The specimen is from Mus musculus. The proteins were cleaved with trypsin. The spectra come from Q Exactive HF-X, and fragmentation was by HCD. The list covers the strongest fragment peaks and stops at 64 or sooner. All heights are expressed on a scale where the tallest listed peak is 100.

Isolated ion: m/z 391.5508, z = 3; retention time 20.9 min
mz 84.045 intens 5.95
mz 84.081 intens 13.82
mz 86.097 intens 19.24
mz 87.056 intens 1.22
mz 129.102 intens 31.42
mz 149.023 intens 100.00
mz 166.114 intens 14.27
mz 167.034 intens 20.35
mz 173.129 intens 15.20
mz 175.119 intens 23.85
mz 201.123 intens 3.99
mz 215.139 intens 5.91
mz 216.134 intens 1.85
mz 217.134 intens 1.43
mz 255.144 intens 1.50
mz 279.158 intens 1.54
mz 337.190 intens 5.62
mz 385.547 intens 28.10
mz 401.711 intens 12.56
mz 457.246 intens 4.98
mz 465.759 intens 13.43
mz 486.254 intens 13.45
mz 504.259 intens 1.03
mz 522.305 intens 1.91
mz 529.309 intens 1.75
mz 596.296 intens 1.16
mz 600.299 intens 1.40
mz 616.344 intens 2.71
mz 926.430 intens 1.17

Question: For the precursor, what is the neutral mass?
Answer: 1171.631 Da; that is (m/z − 1.00728) times 3.

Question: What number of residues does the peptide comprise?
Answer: It has 9 residues.

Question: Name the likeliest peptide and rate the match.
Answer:
1. ELKENLDRR (prob. 0.99)

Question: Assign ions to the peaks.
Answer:
84.045 → Imm-E-H2O
84.081 → Imm-K-NH3
86.097 → Imm-L/I
87.056 → Imm-N
166.114 → y2++
175.119 → y1
215.139 → a2
337.190 → y5++
385.547 → parent-H2O+++
401.711 → y6++
457.246 → y7-NH3++
465.759 → y7++
522.305 → y8++

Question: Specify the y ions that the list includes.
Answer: y1, y2, y5, y6, y7 and y8.